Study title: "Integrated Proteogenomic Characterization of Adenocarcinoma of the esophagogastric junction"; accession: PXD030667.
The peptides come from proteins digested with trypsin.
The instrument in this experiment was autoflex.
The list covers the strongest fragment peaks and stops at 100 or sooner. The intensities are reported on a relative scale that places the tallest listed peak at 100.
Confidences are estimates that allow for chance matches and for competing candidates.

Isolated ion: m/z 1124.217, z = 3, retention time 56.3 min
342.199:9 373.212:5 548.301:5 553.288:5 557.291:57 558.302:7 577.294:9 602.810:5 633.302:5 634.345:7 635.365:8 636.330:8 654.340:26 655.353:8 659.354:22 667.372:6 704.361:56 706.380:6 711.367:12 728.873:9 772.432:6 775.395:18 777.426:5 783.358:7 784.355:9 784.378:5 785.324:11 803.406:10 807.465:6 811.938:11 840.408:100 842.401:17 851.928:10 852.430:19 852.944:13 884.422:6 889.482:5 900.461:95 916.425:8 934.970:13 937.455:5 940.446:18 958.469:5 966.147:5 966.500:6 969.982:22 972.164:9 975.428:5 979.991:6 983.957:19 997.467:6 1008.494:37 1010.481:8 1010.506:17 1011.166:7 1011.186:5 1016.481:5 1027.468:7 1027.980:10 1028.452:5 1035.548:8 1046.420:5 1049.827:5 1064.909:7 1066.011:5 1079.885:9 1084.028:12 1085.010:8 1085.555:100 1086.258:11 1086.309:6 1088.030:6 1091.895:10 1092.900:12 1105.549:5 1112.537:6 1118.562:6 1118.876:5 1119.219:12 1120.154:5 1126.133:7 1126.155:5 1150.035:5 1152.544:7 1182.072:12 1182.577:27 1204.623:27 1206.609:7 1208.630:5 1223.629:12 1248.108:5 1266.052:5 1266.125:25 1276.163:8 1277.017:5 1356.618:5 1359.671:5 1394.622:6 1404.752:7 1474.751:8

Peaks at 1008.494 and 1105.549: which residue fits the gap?
gap=97.055; residue=proline (P); residue mass=97.053

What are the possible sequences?
1. ILDPNTGEPAPVLSS[Phospho]PPPADVSTFLAFPSPEK, fairly high

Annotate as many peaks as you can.
840.408 → b8+
900.461 → y17++
557.291 → y5+
704.361 → y6+
1008.494 → b10+
1182.577 → y22++ iso1
1204.623 → b12+
654.340 → b6+
1266.125 → y24++
983.957 → y18++
852.430 → y16++ iso1
775.395 → y7+
934.970 → y18-H3PO4++
1182.072 → y22++
711.367 → b7+
1084.028 → y20++
1223.629 → y11+
803.406 → y15++
851.928 → y16++
342.199 → b3+
577.294 → internal PPPADV
1010.481 → y29+++
1035.548 → y9+
636.330 → b6-H2O+
1404.752 → b14+
1206.609 → y11-NH3+
1027.468 → y19++
1118.562 → precursor-NH3+++
373.212 → y3+
553.288 → b5+
1105.549 → b11+
937.455 → b9+